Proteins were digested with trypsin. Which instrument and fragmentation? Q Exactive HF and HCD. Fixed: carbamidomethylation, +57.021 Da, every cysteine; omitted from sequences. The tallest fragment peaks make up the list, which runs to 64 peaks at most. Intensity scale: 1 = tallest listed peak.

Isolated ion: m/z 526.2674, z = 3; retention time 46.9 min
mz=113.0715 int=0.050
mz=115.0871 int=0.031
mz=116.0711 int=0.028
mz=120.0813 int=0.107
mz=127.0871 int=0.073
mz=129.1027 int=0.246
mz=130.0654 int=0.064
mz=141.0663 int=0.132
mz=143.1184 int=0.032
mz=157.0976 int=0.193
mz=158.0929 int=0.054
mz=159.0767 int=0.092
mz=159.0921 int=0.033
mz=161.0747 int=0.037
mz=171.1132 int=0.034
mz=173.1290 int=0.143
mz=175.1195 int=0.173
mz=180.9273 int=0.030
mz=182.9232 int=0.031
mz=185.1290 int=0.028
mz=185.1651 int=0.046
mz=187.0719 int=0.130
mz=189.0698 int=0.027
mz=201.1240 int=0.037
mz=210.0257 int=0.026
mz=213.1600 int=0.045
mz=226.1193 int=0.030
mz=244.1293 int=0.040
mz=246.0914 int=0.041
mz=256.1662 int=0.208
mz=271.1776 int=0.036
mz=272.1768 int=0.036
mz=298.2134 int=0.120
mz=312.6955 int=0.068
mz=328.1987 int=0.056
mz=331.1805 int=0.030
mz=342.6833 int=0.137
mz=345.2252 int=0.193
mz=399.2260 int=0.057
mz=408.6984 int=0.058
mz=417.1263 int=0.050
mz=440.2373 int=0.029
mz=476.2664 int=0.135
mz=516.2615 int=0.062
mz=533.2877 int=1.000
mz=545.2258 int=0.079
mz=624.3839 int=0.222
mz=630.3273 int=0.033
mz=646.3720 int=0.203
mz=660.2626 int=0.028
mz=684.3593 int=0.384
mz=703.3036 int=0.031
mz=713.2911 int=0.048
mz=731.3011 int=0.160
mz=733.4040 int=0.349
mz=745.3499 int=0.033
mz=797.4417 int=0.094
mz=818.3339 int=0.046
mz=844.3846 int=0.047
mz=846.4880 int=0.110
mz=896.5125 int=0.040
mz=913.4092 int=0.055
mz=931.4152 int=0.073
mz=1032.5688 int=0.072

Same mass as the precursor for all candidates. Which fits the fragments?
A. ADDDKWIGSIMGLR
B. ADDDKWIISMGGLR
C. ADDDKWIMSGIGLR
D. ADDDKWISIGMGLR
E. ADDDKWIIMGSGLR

The answer is D, ADDDKWISIGMGLR. Count the b and y ions that match: 11 for A, 11 for B, 10 for C, 14 for D and 10 for E.

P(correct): 99%
Identified fragments: 143.1184: int(IG-CO); 158.0929: y1-NH3; 159.0767: a2; 159.0921: W immonium; 161.0747: int(GM-CO); 171.1132: int(IG); 173.1290: int(IS-CO); 175.1195: y1; 187.0719: b2; 189.0698: int(GM); 201.1240: int(IS); 244.1293: int(DK); 246.0914: int(GMG); 271.1776: y2-NH3; 328.1987: y3-NH3; 345.2252: y3; 417.1263: b4; 476.2664: y4; 516.2615: y5-NH3; 533.2877: y5; 545.2258: b5; 646.3720: y6; 703.3036: a6; 713.2911: b6-H2O; 731.3011: b6; 733.4040: y7; 844.3846: b7; 846.4880: y8; 913.4092: b8-H2O; 931.4152: b8; 1032.5688: y9